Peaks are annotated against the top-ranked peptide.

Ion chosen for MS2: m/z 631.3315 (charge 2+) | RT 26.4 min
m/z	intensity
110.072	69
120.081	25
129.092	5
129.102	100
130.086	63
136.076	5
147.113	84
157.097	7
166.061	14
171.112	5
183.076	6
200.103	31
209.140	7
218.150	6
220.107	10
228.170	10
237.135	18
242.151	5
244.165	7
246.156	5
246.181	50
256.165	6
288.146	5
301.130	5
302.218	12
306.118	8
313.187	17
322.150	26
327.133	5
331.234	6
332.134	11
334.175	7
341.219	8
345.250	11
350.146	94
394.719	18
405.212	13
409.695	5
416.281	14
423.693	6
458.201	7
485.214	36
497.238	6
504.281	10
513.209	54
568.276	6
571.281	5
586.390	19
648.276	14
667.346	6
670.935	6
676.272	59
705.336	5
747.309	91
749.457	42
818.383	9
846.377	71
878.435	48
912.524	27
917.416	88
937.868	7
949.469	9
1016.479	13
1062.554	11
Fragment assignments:
ion	m/z
y1	147.113
y2	246.181
y3	345.250
y6	586.390
y7	749.457
y8	912.524
b3	350.146
b4	513.209
b5	676.272
b6	747.309
b7	846.377
b7 2+	423.693
b8	917.416
b9	1016.479
y1-H2O	129.102
y1-NH3	130.086
y2-H2O	228.170
b3-H2O	332.134
a3	322.150
a4	485.214
a5	648.276
a7	818.383
int AV	171.112
int AVA	242.151
int HY	301.130
int YY	327.133
int YAV	334.175
int AVAV	341.219
int YAVA	405.212
int YYAV	497.238
imm. H	110.072
imm. Y	136.076
Proposed peptide: (pyro)-QTHYYAVAVVK
Confidence: 0.99
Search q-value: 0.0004
Precursor neutral mass: 1260.648 Da
Order taken from the database: Q1-H3
Likely also present: AQLAPYSDQLR (2+, m/z 631.33): b2 200.103, b3 313.187, y7 878.435, y8 949.469, y9 1062.554

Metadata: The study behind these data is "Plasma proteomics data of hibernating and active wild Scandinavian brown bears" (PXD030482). The biological material was derived from Ursus arctos arctos. Sample conditions: material: blood plasma (EDTA); extract: 50K MWCO filter permeate. Digestion of the proteins employed trypsin. Spectra from Q Exactive HF, fragmentation method HCD.